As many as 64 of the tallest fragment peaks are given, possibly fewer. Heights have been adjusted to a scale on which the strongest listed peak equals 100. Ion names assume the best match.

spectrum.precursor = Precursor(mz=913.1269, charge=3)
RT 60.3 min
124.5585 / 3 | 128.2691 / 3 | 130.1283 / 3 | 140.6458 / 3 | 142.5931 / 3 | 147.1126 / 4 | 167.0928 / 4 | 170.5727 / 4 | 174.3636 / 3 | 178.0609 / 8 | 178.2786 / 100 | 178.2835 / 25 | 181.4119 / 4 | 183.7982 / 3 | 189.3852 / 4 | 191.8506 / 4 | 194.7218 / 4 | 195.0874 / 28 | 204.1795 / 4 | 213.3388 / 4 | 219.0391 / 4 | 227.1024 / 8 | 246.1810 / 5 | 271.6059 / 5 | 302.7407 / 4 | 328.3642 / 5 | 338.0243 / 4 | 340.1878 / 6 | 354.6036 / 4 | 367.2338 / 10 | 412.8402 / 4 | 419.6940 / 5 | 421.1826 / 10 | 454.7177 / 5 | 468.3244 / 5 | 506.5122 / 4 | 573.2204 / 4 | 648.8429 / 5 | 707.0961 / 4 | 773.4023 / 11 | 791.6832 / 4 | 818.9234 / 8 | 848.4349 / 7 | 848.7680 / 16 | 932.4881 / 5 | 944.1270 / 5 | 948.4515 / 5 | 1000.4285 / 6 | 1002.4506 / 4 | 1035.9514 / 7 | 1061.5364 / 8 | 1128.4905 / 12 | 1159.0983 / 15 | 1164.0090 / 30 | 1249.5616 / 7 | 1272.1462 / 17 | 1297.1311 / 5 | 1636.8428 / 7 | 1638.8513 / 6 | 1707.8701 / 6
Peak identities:
mz,ion
147.1126,y1
167.0928,a2
195.0874,b2
246.1810,y2
340.1878,int(PEI)
421.1826,b4
818.9234,y14^2
848.4349,y24^3
848.7680,y24^3 iso1
932.4881,y17^2
948.4515,y8
1061.5364,y9
1159.0983,y22^2
1272.1462,y24^2
1636.8428,y14
1707.8701,y15
Best candidate: GHPEPEGAVGVAPEIVHLVETEEDVK (fairly confident)
Mods: none
Molecular formula: C120H189N31O42
Matched intensity: 30%
Cleavages seen: 9 of 25
Protein match: 4-hydroxy-3-methylbut-2-enyl diphosphate reductase (ispH, P54473)
Protein positions: 130-155

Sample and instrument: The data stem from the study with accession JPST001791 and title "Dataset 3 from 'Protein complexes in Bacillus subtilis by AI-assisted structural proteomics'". This sample is of Bacillus subtilis subsp. subtilis str. 168 origin. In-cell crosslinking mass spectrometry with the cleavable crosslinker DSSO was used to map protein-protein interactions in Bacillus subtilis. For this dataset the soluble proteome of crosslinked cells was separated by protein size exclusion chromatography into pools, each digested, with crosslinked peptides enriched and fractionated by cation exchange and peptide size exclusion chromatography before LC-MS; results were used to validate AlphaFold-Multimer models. The digest was prepared with trypsin. MS/MS acquired on Orbitrap Fusion Lumos.